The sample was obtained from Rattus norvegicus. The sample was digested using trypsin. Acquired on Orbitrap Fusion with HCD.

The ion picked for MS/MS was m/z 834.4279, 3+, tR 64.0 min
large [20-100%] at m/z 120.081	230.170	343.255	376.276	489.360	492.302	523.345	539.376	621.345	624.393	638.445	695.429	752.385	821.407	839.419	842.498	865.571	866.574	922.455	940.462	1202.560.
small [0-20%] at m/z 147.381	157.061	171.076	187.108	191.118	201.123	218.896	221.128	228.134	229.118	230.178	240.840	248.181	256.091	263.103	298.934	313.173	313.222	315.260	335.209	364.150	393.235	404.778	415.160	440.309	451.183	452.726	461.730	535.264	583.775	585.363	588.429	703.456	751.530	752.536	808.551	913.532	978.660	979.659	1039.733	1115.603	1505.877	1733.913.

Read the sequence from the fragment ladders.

A precursor at m/z 834.4279 with charge 3+ means a neutral mass of 2500.262 Da.

Take water plus a proton (19.018) as the start and read the y series from the C-terminus:
y1 376.276: +357.258 = K(+229.16)
y2 523.345: +147.069 = F
y3 624.393: +101.048 = T
y4 695.429: +71.036 = A
y5 842.498: +147.069 = F
y6 913.532: +71.034 = A
y8 1115.603: +202.071 = tentatively A + M, or D + S, order unknown
Gap between the last y ion and the whole peptide (MH+): 1385.67 = residues not identified by this step

Stepping through the b ions from the N-terminus, beginning from a proton (1.007):
b1 393.235: +392.228 = Y with the terminal +229.16
b2 492.302: +99.067 = V
b3 621.345: +129.043 = E
b4 752.385: +131.040 = M
b5 839.419: +87.034 = S
b6 940.462: +101.043 = T
b8 1202.560: +262.098 = tentatively D + F, or M + M, order unknown

The complement of y 1115.603 lies 184.11 from b 1202.560: tentatively A + L/I, order unknown

The steps fix (tmt)-YVEMST<gap 262.098><gap 184.11><gap 202.071>AFATFK(tmt), where a mass stands for residues that they leave open.

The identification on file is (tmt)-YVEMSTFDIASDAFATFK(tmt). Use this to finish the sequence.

FD accounts for the 262.098 gap (calc. 262.095).
IA accounts for the 184.11 gap (calc. 184.121).
SD accounts for the 202.071 gap (calc. 202.059).
Peptide mass: 2500.260 Da (calculated).

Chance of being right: 99%
Fragment ions:
  120.081 immonium F
  201.123 internal VE-CO
  229.118 internal VE
  230.170 cleaved tag
  263.103 internal FD
  364.150 internal TFD
  376.276 y1
  393.235 b1
  451.183 internal STFD
  492.302 b2
  523.345 y2
  621.345 b3
  624.393 y3
  695.429 y4
  752.385 b4
  821.407 b5-H2O
  839.419 b5
  842.498 y5
  913.532 y6
  922.455 b6-H2O
  940.462 b6
  1115.603 y8
  1202.560 b8
Looks chimeric with: (tmt)-LPVVIGGLLDVDC(cam)SEDVIK(tmt) [z=3] - b2 440.309, y2 489.360, b3 539.376, y3 588.429, b4 638.445, y4 703.456, b5 751.530, b6 808.551, b7 865.571, b8 978.660